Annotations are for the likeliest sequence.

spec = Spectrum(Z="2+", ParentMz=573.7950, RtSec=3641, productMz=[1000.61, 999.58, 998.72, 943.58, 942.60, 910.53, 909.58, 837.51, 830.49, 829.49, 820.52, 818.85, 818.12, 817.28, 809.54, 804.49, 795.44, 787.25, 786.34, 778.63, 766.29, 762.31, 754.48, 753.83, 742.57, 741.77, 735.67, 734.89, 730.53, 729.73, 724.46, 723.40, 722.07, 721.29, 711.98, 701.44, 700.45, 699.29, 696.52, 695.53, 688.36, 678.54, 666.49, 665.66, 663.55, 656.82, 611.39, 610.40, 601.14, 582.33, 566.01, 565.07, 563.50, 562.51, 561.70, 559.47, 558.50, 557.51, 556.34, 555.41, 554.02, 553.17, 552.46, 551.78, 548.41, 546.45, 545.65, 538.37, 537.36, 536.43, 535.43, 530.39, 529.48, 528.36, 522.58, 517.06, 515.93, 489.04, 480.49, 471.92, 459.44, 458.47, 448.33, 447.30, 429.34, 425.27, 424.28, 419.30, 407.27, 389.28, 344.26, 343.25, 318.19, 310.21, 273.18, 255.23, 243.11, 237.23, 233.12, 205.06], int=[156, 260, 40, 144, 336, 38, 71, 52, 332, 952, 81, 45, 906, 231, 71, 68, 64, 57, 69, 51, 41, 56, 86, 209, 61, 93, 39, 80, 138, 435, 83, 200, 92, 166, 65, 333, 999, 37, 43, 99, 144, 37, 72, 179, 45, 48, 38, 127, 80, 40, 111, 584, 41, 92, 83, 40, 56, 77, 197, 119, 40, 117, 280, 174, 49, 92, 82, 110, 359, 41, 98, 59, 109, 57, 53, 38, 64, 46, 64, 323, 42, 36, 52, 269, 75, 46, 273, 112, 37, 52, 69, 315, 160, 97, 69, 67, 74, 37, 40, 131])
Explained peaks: 205.06 = b2 | 310.21 = y2 | 318.19 = b3 | 407.27 = y3-NH3 | 419.30 = a4 | 424.28 = y3 | 425.27 = y3 isotope | 429.34 = b4-H2O | 447.30 = b4 | 448.33 = b4 isotope | 471.92 = y7^2 | 537.36 = y4 | 538.37 = y4 isotope | 565.07 = p-H2O^2 | 582.33 = a5 | 610.40 = b5 | 611.39 = b5 isotope | 700.45 = y5 | 701.44 = y5 isotope | 723.40 = b6 | 724.46 = b6 isotope | 820.52 = b7-NH3 | 829.49 = y6 | 830.49 = y6 isotope | 837.51 = b7 | 942.60 = y7 | 943.58 = y7 isotope | 999.58 = y8
Best match: FGLEYLNYK
Probability: 0.99
Mods: none; Calculated mass: 1145.5757 Da; Error: -0.2 ppm; Explained intensity: 48%; Protein: Acetyltransferase (CD630_17310, Q186T8); Residues: 254-262; Protein's organism: Clostridioides difficile; Observed mass: 1145.575 Da

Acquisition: The sample was sourced from Clostridioides difficile 630. Experimental condition: strain: 630Δerm; material: cells; extract: cytosolic protein fraction; medium: brain heart infusion (BHI) complex medium; time: late exponential phase; internal standard: 15N-labelled cells grown on 15N-CDCM. Proteins were subjected to digestion with trypsin. Fragmentation was carried out by CID, with LTQ Orbitrap Velos as the instrument. MS2 resolution: low (0.5 m/z tolerance).